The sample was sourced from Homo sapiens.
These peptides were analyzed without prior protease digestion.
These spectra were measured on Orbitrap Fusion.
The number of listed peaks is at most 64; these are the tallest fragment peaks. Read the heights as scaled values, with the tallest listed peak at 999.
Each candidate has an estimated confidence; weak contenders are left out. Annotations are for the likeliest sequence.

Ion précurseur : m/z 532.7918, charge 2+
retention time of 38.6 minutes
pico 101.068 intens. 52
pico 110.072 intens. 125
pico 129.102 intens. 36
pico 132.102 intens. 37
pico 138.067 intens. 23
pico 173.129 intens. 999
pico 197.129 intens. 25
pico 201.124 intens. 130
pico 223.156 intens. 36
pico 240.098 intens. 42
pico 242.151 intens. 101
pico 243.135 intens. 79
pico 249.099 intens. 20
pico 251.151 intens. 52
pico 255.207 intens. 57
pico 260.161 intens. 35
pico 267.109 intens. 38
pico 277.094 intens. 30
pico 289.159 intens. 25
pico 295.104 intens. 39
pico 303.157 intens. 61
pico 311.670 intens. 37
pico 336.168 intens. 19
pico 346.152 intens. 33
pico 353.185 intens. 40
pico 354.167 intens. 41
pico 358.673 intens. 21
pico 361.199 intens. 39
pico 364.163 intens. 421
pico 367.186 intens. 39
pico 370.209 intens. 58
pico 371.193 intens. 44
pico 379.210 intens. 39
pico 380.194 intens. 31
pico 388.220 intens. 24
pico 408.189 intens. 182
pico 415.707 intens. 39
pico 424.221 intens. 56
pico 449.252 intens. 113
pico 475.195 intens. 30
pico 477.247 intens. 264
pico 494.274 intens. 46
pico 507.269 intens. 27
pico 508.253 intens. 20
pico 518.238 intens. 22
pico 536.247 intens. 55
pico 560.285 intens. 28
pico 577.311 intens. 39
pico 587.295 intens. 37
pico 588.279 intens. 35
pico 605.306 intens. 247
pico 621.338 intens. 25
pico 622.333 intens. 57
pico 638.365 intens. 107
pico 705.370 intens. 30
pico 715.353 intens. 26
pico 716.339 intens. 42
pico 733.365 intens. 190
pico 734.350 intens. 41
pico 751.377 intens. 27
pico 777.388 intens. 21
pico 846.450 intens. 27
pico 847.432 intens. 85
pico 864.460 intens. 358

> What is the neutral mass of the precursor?
1063.569 Da. Working: subtract the proton mass 1.00728 from the m/z, then multiply by 2.

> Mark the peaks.
ion	m/z
imm(H)	110.072
y1	132.102
a2	173.129
VP internal	197.129
b2	201.124
HI-CO internal	223.156
y2-H2O	242.151
y2-NH3	243.135
EH-H2O internal	249.099
HI internal	251.151
y2	260.161
EH internal	267.109
PEH-H2O internal	346.152
PEH internal	364.163
y3-H2O	370.209
y3-NH3	371.193
HIQ internal	379.210
EHI internal	380.194
y3	388.220
y7-NH3^2	424.221
PEHI internal	477.247
HIQQ internal	507.269
EHIQ internal	508.253
PEHIQ internal	605.306
y5-NH3	621.338
y5	638.365
PEHIQQ internal	733.365
y7-H2O	846.450
y7-NH3	847.432
y7	864.460

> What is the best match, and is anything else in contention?
TVPEHIQQL
Confidence in the match: 98%